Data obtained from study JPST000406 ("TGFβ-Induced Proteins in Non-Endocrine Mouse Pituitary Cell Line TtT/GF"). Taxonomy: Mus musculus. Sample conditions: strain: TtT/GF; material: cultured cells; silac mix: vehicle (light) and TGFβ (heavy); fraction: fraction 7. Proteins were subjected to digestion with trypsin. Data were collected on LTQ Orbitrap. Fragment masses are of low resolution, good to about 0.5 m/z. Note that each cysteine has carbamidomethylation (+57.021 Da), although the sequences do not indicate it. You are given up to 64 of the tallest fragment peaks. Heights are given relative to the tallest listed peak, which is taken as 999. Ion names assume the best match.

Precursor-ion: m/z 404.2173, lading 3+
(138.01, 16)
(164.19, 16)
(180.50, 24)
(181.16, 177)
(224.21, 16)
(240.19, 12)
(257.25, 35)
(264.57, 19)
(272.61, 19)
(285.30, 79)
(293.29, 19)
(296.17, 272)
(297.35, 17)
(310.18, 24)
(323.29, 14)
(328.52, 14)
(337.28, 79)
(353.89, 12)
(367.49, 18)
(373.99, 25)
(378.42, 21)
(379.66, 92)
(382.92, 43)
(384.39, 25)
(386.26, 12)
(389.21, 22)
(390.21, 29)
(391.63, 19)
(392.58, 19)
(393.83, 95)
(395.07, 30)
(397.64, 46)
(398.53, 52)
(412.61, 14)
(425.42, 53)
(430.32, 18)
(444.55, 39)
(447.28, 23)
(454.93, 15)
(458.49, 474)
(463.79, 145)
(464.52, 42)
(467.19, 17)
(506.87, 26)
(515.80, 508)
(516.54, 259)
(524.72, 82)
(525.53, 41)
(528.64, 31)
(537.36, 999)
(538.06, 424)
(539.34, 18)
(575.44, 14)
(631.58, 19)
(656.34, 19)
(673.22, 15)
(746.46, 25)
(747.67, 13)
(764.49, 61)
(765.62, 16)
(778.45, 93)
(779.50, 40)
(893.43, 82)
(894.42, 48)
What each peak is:
181.16 y1
257.25 a2
285.30 b2
296.17 y2
337.28 b5++
382.92 y6++
393.83 b6++
425.42 y3
447.28 b3
458.49 b7++
463.79 y7++
506.87 b8-H2O++
515.80 b8++
537.36 y8++
746.46 y6-H2O
764.49 y6
765.62 y6 13C
Best match: HFR[Label:13C(6)]PELEDR[Label:13C(6)] (high)
Mods: a heavy SILAC label on R3 and a heavy SILAC label on R9
Formula: C40[13C]12H79N17O16
Error: +0.6 ppm
Intensity explained: 61%
Bonds covered: 7 of 8
Protein's organism: Mus musculus
Residues the ladder does not order: P4-E5